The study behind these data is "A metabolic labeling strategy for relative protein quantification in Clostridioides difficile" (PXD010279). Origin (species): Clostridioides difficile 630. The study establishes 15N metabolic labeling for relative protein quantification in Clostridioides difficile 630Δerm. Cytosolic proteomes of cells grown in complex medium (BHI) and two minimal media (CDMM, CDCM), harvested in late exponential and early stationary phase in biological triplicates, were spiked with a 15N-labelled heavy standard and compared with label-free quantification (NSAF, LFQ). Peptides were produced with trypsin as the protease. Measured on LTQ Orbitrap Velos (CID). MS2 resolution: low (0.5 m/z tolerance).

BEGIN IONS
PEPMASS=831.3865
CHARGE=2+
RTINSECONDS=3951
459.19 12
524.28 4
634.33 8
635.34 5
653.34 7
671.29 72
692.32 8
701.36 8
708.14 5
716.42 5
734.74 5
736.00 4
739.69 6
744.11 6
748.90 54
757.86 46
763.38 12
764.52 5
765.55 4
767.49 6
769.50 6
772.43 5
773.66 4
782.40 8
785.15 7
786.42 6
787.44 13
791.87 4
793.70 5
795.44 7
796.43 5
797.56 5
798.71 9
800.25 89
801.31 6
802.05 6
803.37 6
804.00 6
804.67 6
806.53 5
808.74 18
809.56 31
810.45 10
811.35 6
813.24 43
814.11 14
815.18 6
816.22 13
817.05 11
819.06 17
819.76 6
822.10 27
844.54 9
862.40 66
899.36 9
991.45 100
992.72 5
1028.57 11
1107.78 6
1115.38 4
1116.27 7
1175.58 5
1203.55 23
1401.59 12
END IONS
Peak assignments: 459.19 (y4); 671.29 (y6); 800.25 (y7); 899.36 (y8); 1028.57 (y9); 1175.58 (y10); 634.33 (b5); 763.38 (b6); 862.40 (b7); 991.45 (b8); 1203.55 (b10); 1401.59 (b12); 757.86 (b13^2); 653.34 (y6-H2O); 782.40 (y7-H2O); 764.52 (b6 13C); 801.31 (y7 13C)
Proposed sequence: HTTFFEVEPDPTLE (0.99)
Modifications: none
Chemical formula: C76H108N16O26
Precursor error: -2.2 ppm
Explained intensity: 52%
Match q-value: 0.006
Protein match: Aldehyde-alcohol dehydrogenase (adhE1, Q184F6)
Specificity: one end was not made by the enzyme
Stretches of unproven order: H1-F4, P9-D10, P11-T12